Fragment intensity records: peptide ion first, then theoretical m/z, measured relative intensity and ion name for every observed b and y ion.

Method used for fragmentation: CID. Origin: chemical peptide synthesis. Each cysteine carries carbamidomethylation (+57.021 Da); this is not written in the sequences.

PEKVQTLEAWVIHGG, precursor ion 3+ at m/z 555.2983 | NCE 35
996.536, 9 b9; 981.515, 3 y9; 925.499, 7 b8; 868.431, 43 y8; 796.456, 12 b7; 794.928, 100 b14^2
783.917, 12 y14^2; 766.417, 19 b13^2; 739.389, 55 y7; 719.396, 24 y13^2; 697.888, 10 b12^2; 683.372, 19 b6
668.352, 81 y6; 655.349, 3 y12^2; 641.346, 17 b11^2; 605.814, 5 y11^2; 591.811, 9 b10^2; 582.325, 17 b5
541.785, 24 y10^2; 498.772, 40 b9^2; 491.261, 17 y9^2; 482.272, 88 y5; 463.253, 17 b8^2; 454.266, 26 b4
434.719, 7 y8^2; 398.732, 12 b7^2; 383.204, 26 y4; 370.198, 7 y7^2; 355.198, 9 b3; 342.190, 5 b6^2
334.679, 9 y6^2; 270.120, 24 y3; 227.103, 7 b2

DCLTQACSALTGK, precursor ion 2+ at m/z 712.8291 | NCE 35
1278.545, 4 b12; 1221.524, 23 b11; 1149.593, 37 y11; 1120.476, 34 b10; 1036.509, 100 y10; 1007.392, 15 b9
936.355, 32 b8; 935.461, 70 y9; 849.323, 14 b7; 807.403, 86 y8; 736.366, 69 y7; 689.292, 39 b6
655.316, 10 y12^2; 618.255, 17 b5; 576.335, 31 y6; 575.300, 9 y11^2; 518.758, 1 y10^2; 490.197, 31 b4
489.303, 13 y5; 418.266, 20 y4; 389.149, 21 b3; 305.182, 28 y3; 276.065, 24 b2; 204.134, 3 y2

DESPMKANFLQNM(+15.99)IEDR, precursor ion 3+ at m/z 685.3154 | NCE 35
1261.588, 4 b11; 1133.530, 10 b10; 1034.494, 4 y8; 1020.445, 20 b9; 940.414, 7 b16^2; 921.409, 50 y7
905.435, 100 y15^2; 882.900, 14 b15^2; 873.377, 10 b8; 861.919, 82 y14^2; 818.379, 22 b14^2; 813.392, 5 y13^2
793.351, 54 y6; 761.837, 24 b13^2; 759.334, 4 b7; 747.872, 3 y12^2; 679.308, 9 y5; 648.306, 5 y10^2
631.298, 34 b11^2; 591.285, 11 y9^2; 567.268, 11 b10^2; 560.202, 2 b5; 532.273, 25 y4; 517.750, 9 y8^2
510.726, 17 b9^2; 461.208, 17 y7^2; 437.192, 1 b8^2; 429.162, 2 b4; 419.188, 27 y3; 397.179, 9 y6^2
332.109, 18 b3; 290.146, 12 y2; 245.077, 21 b2

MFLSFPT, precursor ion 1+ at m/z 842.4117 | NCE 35
723.353, 5 b6; 626.301, 100 b5; 564.303, 2 y5; 479.232, 4 b4; 451.219, 3 y4; 392.200, 3 b3
364.187, 6 y3; 279.116, 3 b2